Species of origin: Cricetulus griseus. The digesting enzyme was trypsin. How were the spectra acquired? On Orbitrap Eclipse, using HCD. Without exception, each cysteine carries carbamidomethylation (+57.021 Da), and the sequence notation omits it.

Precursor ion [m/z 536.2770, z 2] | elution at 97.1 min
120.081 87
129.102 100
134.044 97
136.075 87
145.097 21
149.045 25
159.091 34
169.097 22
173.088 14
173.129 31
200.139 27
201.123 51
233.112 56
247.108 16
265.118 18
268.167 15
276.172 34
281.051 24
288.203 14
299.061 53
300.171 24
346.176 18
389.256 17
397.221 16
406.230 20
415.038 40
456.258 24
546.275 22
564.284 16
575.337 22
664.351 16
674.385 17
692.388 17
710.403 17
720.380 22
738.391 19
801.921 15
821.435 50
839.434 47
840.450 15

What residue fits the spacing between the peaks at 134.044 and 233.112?
Spacing 99.068 -> valine (V), residue mass 99.068.

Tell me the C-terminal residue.
D = aspartate.

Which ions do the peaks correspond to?
134.044	y(1)
120.081	immonium F
136.075	immonium Y
233.112	y(2)
201.123	internal TV
821.435	b(6)-H2O
839.434	b(6)
276.172	b(2)
159.091	immonium W
173.129	internal TV-CO
300.171	internal LW
575.337	b(4)
720.380	b(5)-H2O
738.391	b(5)
265.118	internal YT
389.256	b(3)
710.403	a(5)
247.108	internal YT-H2O
564.284	internal LWYT

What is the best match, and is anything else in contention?
FKLWYTVD
Est. probability: 99%

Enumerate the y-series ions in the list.
y1 and y2.

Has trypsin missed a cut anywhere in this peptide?
The count is 1, after K2.

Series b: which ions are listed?
b2, b3, b4, b5 and b6.

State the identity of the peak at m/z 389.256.
Peak at m/z 389.256, assigned b(3): the first 3 residues (FKL), charge 1+.